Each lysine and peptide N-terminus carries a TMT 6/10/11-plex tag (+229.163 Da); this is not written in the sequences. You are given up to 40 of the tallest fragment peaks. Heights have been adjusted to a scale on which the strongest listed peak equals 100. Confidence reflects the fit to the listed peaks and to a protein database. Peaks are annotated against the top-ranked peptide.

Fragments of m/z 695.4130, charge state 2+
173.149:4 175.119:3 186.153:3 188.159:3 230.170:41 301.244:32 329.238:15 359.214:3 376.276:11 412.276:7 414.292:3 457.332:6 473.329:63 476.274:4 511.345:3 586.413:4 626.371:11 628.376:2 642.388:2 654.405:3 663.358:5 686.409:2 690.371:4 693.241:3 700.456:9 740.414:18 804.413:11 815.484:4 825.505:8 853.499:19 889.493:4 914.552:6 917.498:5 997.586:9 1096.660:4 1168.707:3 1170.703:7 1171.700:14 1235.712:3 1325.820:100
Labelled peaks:
- 376.276: y(1) +K
- 473.329: y(2) +P
- 586.413: y(3) +I
- 700.456: y(4) +N
- 815.484: y(5) +D
- 914.552: y(6) +V
- 329.238: b(1) +V
- 476.274: b(2) +M[Oxidation]
- 690.371: b(4) +VD
- 804.413: b(5) +N
- 917.498: b(6) +I
- 997.586: y(7)-CH4SO
- 412.276: b(2)-CH4SO
- 511.345: b(3)-CH4SO
- 626.371: b(4)-CH4SO
- 740.414: b(5)-CH4SO
- 853.499: b(6)-CH4SO
- 301.244: a(1)
- 686.409: precursor-H2O(2+)
- 230.170: cleaved tag
Putative IDs:
1. VM[Oxidation]VDNIPK, probability 99%
PTMs: oxidation on M2
Chemical formula: C56[13C]8H110N12[15N]2O17S
Cleavages seen: 7 of 7
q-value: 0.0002
From protein: Exocyst complex component (EXOC6B, A0A8C0RS33)
Measured neutral mass: 1388.811 Da

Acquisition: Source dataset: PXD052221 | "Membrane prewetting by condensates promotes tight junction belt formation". Source species: Canis lupus familiaris. The sample: strain: MDCK-II. Peptides were generated by digestion with trypsin. Which instrument? Orbitrap Fusion Lumos.